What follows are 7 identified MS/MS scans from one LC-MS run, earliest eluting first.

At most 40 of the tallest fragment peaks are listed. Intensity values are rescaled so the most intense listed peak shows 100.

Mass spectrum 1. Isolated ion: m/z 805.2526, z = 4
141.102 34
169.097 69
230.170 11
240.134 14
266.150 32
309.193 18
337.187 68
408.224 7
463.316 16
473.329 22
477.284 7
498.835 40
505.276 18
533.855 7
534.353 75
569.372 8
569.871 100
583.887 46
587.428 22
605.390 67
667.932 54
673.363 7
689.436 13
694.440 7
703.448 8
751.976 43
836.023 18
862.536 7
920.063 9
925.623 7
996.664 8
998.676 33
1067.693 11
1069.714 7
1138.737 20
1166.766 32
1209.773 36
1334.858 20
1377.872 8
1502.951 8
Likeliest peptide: [TMT6plex]-K[TMT6plex]PVAAAAAAPAPAPAPAPAPAPAK[TMT6plex]PK[TMT6plex] via the M+2 peak
Assignment confidence: 99%
Intensity explained: 94%; Order not fixed by the main ion series: P2-A5, P10-A11, P12-A13, P14-A15, P18-A19, P22-K24, P25-K26
Peaks accounted for:
mz,ion
569.871,b8(2+)
534.353,b7(2+)
169.097,int(AP)
337.187,int(APAP)
605.390,b9(2+)
667.932,y9(2+)
583.887,y7(2+)
751.976,y11(2+)
498.835,b6(2+)
1209.773,b9
141.102,int(AP-CO)
998.676,y5
266.150,int(PAP)
1166.766,y7
587.428,b1
473.329,y2
1334.858,y9
1138.737,b8
836.023,y13(2+)
505.276,int(PAPAPA)
463.316,b5(2+)
240.134,int(AAP)
689.436,b11(2+)
230.170,tag ion
1067.693,b7
920.063,y15(2+)
996.664,b6
1502.951,y11
703.448,y10(2+)
1377.872,b11
694.440,int(PAPAK[TMT6plex])
925.623,b5
1069.714,y6

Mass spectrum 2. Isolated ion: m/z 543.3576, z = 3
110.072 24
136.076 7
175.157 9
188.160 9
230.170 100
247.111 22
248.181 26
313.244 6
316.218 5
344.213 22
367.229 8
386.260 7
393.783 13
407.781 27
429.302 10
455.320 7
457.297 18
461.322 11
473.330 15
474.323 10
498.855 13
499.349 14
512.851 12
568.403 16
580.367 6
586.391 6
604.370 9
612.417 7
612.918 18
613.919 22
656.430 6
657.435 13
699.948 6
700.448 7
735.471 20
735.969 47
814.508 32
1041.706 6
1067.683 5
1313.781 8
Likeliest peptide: [TMT6plex]-NLK[TMT6plex]PIK[TMT6plex]PM
Assignment confidence: 98%
Intensity explained: 45%; Order not fixed by the main ion series: P4-I5, P7-M8
Peaks accounted for:
mz,ion
230.170,tag ion
814.508,y5
407.781,b3(2+)
344.213,b1
247.111,y2
457.297,b2
568.403,int(LK[TMT6plex]P)
512.851,b5(2+)
429.302,a2
604.370,y3
586.391,y6(2+)
316.218,a1

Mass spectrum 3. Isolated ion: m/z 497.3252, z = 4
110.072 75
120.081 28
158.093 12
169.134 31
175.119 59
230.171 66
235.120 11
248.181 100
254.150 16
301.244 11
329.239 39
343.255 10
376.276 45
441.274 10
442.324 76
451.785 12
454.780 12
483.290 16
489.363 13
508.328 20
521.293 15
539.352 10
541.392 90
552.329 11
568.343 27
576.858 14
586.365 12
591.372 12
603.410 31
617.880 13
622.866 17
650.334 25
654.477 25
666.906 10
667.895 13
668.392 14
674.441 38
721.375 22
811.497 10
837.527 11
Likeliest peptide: [TMT6plex]-VIVIPVGIGPHANLK[TMT6plex] via the M+1 peak
Assignment confidence: 99%
Intensity explained: 57%; Order not fixed by the main ion series: G7-I8
Peaks accounted for:
mz,ion
541.392,b3
442.324,b2
110.072,H immonium
230.171,tag ion
376.276,y1
329.239,b1
674.441,y4
603.410,y3
568.343,y9(2+)
654.477,b4
483.290,y7(2+)
254.150,int(PVG)
617.880,y10(2+)
489.363,y2
454.780,y6(2+)
301.244,a1
235.120,int(PH)
811.497,y5

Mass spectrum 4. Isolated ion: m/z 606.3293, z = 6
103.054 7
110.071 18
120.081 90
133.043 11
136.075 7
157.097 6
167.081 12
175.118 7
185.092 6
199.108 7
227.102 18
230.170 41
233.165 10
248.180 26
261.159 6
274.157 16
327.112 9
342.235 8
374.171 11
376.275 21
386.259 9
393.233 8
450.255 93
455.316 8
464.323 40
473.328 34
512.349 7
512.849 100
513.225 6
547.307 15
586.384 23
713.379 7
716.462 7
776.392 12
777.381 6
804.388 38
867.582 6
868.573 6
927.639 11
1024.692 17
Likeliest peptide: [TMT6plex]-YGPPC[Carbamidomethyl]PSC[Carbamidomethyl]PAPEFLGGPSVFLFPPK[TMT6plex]PK[TMT6plex] via the M+2 peak
Assignment confidence: 90%
Intensity explained: 83%; Order not fixed by the main ion series: P4-C5, P6-V19, F20-L21, P24-K25
Peaks accounted for:
mz,ion
512.849,y5(2+)
450.255,b2
120.081,F immonium
230.170,tag ion
464.323,y4(2+)
804.388,b5
473.328,y2
586.384,y6(2+)
376.275,y1
227.102,int(PE)
1024.692,y5
547.307,b3
167.081,int(PS-H2O)
776.392,a5
374.171,int(PEF)
927.639,y4
133.043,C(cam) immonium
233.165,int(FL-CO)
342.235,y5(3+)
393.233,b1
455.316,y2-H2O
199.108,int(PE-CO)
136.075,Y immonium
716.462,y8(2+)
261.159,int(FL)
157.097,int(PS-CO)
185.092,int(PS)

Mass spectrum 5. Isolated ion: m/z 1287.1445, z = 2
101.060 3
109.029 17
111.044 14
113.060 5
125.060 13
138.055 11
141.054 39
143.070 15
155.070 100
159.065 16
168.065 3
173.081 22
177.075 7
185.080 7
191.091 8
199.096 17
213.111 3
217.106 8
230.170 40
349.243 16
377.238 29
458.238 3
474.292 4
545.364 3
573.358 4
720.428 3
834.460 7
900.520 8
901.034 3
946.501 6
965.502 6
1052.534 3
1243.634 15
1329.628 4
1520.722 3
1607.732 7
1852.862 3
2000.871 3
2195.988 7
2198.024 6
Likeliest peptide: [TMT6plex]-FPVFNMSYNPAENAVLLC[Carbamidomethyl]TR via the M+1 peak
Assignment confidence: 90%
Intensity explained: 31%; Order not fixed by the main ion series: Y8-N9, P10-E12, N13-R20
Peaks accounted for:
mz,ion
230.170,tag ion
377.238,b1
349.243,a1
1243.634,y11
834.460,b5
965.502,b6
946.501,y8
474.292,b2
1329.628,b9
573.358,b3
720.428,b4
1052.534,b7
545.364,a3
458.238,int(PVFN)
1520.722,y13
1852.862,y16

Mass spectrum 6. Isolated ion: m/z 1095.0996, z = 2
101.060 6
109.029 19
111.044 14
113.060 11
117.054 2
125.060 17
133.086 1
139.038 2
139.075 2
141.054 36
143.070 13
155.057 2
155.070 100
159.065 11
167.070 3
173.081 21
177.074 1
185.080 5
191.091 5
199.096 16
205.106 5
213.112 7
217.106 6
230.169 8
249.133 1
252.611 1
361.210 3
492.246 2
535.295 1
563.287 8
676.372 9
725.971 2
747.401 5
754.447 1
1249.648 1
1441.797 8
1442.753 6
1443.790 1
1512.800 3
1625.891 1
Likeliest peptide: [TMT6plex]-MMAIAPNVTVMVGELVGAR via the M+1 peak
Assignment confidence: 85%
Intensity explained: 13%; Order not fixed by the main ion series: P6-R19
Peaks accounted for:
mz,ion
676.372,b4
1441.797,y14
563.287,b3
230.169,tag ion
747.401,b5
361.210,b1
1512.800,y15
492.246,b2
1625.891,y16
535.295,a3

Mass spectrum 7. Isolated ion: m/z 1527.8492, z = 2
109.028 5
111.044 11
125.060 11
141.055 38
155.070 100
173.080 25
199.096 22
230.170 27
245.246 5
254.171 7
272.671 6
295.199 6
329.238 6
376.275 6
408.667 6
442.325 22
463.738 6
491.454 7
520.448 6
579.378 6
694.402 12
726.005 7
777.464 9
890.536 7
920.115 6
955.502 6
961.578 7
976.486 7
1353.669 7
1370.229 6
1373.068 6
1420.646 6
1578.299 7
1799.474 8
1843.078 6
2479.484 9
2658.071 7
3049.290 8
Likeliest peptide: [TMT6plex]-VIHDNFGIVEGLMTTVHAITATQK[TMT6plex] via the M+1 peak
Assignment confidence: 90%
Intensity explained: 24%; Order not fixed by the main ion series: N5-F6, G7-H17, T20-Q23
Peaks accounted for:
mz,ion
230.170,tag ion
442.325,b2
694.402,b4
777.464,y5
890.536,y6
961.578,y7
376.275,y1
955.502,b6
329.238,b1
579.378,b3

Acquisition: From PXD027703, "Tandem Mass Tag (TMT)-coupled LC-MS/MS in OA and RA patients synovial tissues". Species of origin: Homo sapiens. Sample details: run type: fraction series; material: synovial tissue; mixed groups: rheumatoid arthritis pools and osteoarthritis pools; extract: high pH reversed-phase peptide fraction. Digest: trypsin. Peptides were fragmented with HCD and the spectra were recorded on Q Exactive.